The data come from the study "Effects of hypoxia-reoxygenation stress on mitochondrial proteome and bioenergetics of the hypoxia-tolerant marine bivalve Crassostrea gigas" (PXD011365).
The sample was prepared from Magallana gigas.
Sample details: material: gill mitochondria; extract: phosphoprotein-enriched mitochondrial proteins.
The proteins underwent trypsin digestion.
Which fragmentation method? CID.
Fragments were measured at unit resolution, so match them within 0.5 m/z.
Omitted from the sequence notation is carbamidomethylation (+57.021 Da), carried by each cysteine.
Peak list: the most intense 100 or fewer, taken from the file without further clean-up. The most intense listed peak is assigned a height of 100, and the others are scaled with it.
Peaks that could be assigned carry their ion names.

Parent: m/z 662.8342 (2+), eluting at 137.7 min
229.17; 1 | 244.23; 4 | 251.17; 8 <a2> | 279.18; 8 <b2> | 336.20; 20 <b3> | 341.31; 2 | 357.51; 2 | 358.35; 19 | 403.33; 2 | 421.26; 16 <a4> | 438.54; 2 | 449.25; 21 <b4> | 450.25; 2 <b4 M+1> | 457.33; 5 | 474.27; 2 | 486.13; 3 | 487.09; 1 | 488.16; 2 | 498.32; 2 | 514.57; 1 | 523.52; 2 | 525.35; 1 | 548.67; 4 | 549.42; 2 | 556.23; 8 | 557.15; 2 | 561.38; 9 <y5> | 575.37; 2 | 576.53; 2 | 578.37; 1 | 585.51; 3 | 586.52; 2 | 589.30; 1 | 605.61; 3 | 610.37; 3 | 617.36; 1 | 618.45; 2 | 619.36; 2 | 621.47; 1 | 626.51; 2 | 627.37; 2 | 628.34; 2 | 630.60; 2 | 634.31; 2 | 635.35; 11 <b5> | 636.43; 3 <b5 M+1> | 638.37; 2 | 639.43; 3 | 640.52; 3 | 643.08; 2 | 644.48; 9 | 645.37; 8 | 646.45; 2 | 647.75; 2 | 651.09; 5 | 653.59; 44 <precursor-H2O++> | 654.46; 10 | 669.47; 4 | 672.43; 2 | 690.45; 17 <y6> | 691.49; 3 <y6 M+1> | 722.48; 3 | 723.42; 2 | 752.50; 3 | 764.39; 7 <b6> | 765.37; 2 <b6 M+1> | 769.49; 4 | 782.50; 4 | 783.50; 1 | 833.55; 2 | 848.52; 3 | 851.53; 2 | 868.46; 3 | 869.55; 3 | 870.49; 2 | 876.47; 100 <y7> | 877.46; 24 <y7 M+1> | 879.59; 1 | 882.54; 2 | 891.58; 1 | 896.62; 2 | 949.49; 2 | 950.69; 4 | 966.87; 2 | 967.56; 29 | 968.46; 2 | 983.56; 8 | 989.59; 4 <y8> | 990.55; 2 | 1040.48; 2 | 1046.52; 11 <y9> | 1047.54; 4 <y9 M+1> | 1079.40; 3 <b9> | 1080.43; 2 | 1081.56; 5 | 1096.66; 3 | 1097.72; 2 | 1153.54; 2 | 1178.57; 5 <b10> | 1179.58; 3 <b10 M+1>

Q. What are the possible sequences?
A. DYGIWEPFAVK (very high)

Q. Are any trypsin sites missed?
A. It has none.

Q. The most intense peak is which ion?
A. What appears at m/z 876.47 is y7, namely the last 7 residues (WEPFAVK), charge 1+.